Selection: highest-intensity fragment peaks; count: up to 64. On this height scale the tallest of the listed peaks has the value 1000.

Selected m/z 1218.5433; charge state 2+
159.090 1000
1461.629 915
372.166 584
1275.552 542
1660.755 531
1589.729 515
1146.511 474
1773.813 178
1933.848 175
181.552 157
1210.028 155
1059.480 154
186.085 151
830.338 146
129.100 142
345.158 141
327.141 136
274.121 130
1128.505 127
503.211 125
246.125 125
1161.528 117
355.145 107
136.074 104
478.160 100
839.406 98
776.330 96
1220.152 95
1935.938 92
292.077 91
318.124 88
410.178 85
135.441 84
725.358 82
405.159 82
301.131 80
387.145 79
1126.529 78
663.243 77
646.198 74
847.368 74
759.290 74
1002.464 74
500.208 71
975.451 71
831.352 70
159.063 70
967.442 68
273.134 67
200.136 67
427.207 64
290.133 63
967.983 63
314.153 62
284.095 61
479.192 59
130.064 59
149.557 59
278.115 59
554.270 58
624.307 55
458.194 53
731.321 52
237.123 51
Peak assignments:
624.307	y5
725.358	y6 +T
839.406	y7 +N
1002.464	y8 +Y
1059.480	y9 +G
1146.511	y10 +S
1275.552	y11 +E
1461.629	y12 +W
731.321	y12^2+
1589.729	y13 +K
1660.755	y14 +A
1933.848	y16 +C[Carbamidomethyl]L
967.442	y16^2+
186.085	b2 +AN
372.166	b3 +W
503.211	b4 +M
663.243	b5 +C[Carbamidomethyl]
776.330	b6 +L
847.368	b7 +A
975.451	b8 +K
1161.528	b9 +W
278.115	y2-H2O
1128.505	y10-H2O
355.145	b3-NH3
759.290	b6-NH3
830.338	b7-NH3
1210.028	prec-NH3^2+
246.125	int C[Carbamidomethyl]L-CO
274.121	int C[Carbamidomethyl]L
290.133	int WM-CO
292.077	int MC[Carbamidomethyl]
318.124	int WM
345.158	int C[Carbamidomethyl]LA
405.159	int MC[Carbamidomethyl]L
136.074	Y immonium
159.090	W immonium
Best match: ANWMC[Carbamidomethyl]LAKWESGYNTRATNY
ID confidence: high, 99%
Close rivals: none
Molecular formula: C107H154N30O32S2
Monoisotopic mass: 2435.0787 Da
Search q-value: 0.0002

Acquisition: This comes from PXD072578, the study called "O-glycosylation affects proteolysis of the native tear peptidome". The sample was taken from Homo sapiens. Experimental condition: material: tear fluid; extract: endogenous peptides (10 kDa filtrate). Protease treatment was omitted before the peptides were measured. For these measurements the instrument was Orbitrap Eclipse and fragmentation was done by HCD.